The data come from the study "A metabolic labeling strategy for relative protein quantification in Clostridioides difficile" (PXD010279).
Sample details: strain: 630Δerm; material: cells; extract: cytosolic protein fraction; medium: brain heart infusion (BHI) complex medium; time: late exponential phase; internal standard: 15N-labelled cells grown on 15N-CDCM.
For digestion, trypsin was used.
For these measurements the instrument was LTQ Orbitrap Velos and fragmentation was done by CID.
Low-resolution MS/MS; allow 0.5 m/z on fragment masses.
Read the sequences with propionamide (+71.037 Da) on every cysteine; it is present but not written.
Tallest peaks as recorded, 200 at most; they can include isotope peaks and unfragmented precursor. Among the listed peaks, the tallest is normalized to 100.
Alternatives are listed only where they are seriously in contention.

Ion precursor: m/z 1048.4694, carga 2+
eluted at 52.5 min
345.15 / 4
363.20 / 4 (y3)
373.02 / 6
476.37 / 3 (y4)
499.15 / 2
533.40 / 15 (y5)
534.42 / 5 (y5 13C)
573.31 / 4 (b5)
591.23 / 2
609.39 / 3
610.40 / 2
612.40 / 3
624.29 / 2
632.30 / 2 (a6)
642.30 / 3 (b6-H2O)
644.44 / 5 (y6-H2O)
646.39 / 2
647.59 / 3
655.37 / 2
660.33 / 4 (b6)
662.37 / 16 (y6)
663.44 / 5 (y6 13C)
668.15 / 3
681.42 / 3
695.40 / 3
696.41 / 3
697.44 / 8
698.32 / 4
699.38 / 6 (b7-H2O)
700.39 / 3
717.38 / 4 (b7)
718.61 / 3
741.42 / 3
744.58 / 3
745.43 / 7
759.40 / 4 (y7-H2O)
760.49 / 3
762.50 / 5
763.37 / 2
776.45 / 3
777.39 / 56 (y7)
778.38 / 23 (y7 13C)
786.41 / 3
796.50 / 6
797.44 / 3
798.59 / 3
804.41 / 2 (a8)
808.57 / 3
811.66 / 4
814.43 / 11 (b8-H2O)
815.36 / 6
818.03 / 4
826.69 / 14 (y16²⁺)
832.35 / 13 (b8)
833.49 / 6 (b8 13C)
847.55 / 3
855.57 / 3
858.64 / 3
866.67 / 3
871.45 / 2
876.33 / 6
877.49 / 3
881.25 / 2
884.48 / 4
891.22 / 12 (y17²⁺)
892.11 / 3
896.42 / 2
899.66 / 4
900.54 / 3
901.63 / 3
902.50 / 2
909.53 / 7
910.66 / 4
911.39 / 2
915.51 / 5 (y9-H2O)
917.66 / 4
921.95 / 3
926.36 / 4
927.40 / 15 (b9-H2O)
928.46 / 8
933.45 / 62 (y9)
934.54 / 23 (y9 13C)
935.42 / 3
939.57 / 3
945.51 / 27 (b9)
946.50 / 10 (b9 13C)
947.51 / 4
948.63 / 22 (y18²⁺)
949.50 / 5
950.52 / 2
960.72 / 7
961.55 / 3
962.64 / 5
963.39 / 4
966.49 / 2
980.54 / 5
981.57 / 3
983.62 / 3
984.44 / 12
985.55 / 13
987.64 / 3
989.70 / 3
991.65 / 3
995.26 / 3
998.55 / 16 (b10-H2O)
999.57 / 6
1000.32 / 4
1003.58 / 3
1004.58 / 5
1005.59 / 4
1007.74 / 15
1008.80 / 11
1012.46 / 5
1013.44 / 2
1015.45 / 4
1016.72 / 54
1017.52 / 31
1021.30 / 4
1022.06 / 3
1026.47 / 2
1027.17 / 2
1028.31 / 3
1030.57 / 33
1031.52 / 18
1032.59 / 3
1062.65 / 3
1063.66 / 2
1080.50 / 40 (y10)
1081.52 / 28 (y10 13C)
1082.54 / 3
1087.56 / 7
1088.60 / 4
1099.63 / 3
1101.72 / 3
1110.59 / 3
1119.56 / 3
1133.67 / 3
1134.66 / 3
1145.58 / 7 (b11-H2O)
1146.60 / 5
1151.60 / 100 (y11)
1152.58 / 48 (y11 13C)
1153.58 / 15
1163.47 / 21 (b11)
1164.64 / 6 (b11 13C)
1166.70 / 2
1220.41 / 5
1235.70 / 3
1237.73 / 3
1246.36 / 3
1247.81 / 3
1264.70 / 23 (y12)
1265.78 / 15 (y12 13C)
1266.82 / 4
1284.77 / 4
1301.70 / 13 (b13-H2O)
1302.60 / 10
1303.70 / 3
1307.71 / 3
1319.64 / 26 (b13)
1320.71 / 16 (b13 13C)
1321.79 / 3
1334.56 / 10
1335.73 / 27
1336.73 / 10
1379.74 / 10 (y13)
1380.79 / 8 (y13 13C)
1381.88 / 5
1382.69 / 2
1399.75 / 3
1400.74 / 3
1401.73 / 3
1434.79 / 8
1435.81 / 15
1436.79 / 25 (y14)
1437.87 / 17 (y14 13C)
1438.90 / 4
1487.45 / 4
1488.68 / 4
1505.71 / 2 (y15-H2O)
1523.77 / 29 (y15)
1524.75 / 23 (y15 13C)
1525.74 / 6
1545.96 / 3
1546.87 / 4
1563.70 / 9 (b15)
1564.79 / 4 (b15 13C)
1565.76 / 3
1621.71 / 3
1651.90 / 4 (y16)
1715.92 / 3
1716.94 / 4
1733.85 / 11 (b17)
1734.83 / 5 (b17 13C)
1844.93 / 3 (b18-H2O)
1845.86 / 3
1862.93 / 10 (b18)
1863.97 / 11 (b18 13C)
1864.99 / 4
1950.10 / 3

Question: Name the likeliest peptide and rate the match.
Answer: SIDEQSGDIAM[Oxidation]GVDEGLESK - 99%